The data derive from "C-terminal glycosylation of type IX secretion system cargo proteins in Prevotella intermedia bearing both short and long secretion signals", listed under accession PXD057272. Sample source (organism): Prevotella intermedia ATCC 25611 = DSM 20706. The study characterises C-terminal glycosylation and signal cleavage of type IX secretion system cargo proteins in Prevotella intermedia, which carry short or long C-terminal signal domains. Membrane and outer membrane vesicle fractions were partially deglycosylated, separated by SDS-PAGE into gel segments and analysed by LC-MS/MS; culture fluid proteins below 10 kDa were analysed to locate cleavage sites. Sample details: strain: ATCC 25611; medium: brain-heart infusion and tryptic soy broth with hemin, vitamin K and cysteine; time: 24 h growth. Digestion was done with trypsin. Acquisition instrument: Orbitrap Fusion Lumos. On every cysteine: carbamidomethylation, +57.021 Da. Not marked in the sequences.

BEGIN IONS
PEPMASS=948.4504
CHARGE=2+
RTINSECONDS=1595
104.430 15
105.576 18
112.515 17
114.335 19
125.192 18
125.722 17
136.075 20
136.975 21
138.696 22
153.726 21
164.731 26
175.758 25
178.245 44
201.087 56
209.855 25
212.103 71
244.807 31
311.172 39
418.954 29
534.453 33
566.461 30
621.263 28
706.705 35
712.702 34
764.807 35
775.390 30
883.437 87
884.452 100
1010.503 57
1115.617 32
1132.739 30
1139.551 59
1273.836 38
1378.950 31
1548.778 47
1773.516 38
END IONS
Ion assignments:
m/z 1010.503: y_8
m/z 1139.551: y_9 +E
m/z 1548.778: y_13
m/z 201.087: b_2 +AE
m/z 136.075: immonium Y
ID: AEM[Oxidation]PNVVEAYNKYHSK (very likely)
Mods: oxidation on M3 | Formula: C83H126N22O27S | Theoretical neutral mass: 1894.8883 Da | Explained intensity: 19% | Residues the ladder does not order: A1-E2, P4-V7, A9-K16